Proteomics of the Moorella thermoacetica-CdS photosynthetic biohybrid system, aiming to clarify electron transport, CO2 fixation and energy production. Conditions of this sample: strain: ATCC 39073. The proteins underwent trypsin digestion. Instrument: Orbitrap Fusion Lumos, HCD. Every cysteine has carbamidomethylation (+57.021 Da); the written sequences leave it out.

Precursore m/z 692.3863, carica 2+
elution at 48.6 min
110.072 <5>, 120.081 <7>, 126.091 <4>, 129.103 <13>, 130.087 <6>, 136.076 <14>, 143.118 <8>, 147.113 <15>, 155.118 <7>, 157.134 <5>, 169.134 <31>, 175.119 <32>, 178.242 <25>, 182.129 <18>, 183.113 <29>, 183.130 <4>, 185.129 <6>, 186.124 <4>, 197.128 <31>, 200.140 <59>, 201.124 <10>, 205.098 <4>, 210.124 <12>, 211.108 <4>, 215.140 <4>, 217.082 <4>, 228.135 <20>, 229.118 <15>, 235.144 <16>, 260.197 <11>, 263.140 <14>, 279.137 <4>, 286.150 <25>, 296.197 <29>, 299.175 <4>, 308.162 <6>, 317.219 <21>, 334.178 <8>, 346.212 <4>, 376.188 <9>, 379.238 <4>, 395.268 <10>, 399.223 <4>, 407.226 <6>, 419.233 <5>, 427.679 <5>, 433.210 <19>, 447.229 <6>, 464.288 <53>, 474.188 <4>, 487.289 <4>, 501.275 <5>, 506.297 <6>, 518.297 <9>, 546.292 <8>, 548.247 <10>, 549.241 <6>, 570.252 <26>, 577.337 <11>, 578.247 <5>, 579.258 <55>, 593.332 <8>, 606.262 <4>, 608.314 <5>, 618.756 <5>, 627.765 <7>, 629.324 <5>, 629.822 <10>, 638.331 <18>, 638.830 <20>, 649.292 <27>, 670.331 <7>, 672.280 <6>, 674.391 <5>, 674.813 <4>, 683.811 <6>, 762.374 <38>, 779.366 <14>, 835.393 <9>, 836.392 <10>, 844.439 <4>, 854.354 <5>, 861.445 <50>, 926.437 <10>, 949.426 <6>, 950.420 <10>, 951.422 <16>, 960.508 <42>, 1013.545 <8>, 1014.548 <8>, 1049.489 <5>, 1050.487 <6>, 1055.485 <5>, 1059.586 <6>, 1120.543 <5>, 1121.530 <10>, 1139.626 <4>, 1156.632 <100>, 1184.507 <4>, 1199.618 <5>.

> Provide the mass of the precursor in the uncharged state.
With 1.00728 as the proton mass, (m/z − 1.00728) × 2 = 1382.758 Da.

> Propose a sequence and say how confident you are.
QVPVVVLTSNGDR (prob. 99%)

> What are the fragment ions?
  175.119 y1
  200.140 a2
  210.124 b2-H2O
  211.108 b2-NH3
  228.135 b2
  296.197 int. VPV
  308.162 b3-NH3
  395.268 int. VPVV
  407.226 b4-NH3
  506.297 b5-NH3
  548.247 y5
  649.292 y6
  762.374 y7
  861.445 y8
  960.508 y9
  1059.586 y10
  1156.632 y11